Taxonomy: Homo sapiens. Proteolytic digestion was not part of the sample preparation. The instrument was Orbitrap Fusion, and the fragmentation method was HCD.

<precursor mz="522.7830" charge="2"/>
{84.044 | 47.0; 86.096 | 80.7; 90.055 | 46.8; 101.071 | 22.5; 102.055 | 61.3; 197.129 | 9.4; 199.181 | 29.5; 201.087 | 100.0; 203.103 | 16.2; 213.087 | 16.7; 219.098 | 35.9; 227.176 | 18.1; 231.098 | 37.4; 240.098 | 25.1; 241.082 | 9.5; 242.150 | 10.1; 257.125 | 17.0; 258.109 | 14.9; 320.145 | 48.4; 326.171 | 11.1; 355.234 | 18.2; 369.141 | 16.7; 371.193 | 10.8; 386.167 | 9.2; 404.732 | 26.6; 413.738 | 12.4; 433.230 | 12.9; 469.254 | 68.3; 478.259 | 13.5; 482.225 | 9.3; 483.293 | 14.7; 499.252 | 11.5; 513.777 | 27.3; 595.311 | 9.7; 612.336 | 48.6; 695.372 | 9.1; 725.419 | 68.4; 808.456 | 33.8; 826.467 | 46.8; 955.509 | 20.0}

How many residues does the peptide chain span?
9 residues long.

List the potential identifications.
LLQQELTEA
P(correct): 99%

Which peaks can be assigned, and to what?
[(90.055, "y1"), (219.098, "y2"), (320.145, "y3"), (433.230, "y4"), (227.176, "b2"), (355.234, "b3"), (483.293, "b4"), (612.336, "b5"), (725.419, "b6"), (826.467, "b7"), (955.509, "b8"), (201.087, "y2-18"), (595.311, "b5-17"), (808.456, "b7-18"), (199.181, "a2"), (513.777, "prec-18^2"), (203.103, "TE-28 internal"), (213.087, "TE-18 internal"), (231.098, "TE internal"), (240.098, "QE-18 internal"), (242.150, "LQ internal"), (257.125, "QQ internal"), (258.109, "QE internal"), (371.193, "QEL internal"), (386.167, "QQE internal"), (499.252, "LQQE internal"), (84.044, "immonium E-18"), (86.096, "immonium L/I"), (101.071, "immonium Q"), (102.055, "immonium E")]

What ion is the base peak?
Assignment for m/z 201.087: y2-18, i.e. the last 2 residues (EA), charge 1+ after loss of water.

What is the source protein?
Bone marrow stromal antigen 2 (BST2, Q10589), residues 69 to 77.